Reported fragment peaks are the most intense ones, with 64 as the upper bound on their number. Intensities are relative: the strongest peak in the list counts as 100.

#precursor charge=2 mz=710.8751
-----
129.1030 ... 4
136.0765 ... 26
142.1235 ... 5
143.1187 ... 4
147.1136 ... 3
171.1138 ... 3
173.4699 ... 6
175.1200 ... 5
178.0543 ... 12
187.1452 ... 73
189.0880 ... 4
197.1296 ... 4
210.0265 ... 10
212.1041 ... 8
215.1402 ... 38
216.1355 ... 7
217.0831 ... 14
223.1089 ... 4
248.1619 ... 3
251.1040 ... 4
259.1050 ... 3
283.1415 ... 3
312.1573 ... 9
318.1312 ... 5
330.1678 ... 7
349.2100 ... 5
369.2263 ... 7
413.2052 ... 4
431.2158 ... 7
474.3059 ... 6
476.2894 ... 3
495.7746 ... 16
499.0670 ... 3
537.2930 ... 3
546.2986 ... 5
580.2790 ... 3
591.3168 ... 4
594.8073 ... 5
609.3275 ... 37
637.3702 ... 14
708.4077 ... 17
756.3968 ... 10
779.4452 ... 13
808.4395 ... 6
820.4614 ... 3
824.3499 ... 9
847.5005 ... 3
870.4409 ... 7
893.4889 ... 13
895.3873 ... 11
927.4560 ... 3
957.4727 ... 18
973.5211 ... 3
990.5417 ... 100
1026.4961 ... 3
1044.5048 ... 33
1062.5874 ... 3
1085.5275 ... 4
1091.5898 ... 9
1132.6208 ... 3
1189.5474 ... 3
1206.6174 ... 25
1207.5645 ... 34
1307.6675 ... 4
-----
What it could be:
1. LTDTPNAAYSLVR - confident
Precursor mass error: -0.1 ppm
Intensity explained: 62%
Backbone bonds with an ion: 10 of 12
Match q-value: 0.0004
Observed mass: 1419.736 Da
Residues whose order the peaks leave open: S10-V12
Annotated peaks: imm(Y) at 136.08, y(1) at 175.12, a(2) at 187.15, int(TD-28) at 189.09, b(2)-18 at 197.13, int(PN) at 212.10, b(2) at 215.14, int(TD) at 217.08, int(YS-28) at 223.11, int(YS) at 251.10, int(PNA) at 283.14, b(3)-18 at 312.16, int(TDT) at 318.13, b(3) at 330.17, b(4)-18 at 413.21, b(4) at 431.22, y(4) at 474.31, y(9)^2 at 495.77, y(10)-18^2 at 537.29, y(10)^2 at 546.30, y(11)-18^2 at 594.81, y(5) at 637.37, y(6) at 708.41, y(7) at 779.45, y(8) at 893.49, y(9)-17 at 973.52, y(9) at 990.54, y(10) at 1091.59, y(11) at 1206.62, y(12) at 1307.67
Likely also present: TLYSSNFPYTTK (2+, m/z 711.35): y(1) at 147.11, y(2) at 248.16, y(3) at 349.21, y(5) at 609.33, y(6) at 756.40, y(7) at 870.44, y(8) at 957.47, y(9) at 1044.50, y(10) at 1207.56

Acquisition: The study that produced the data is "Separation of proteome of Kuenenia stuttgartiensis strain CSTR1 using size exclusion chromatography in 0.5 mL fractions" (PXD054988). This one is from Candidatus Kuenenia stuttgartensis. The proteins had been digested by trypsin. Measured on Orbitrap Fusion (HCD).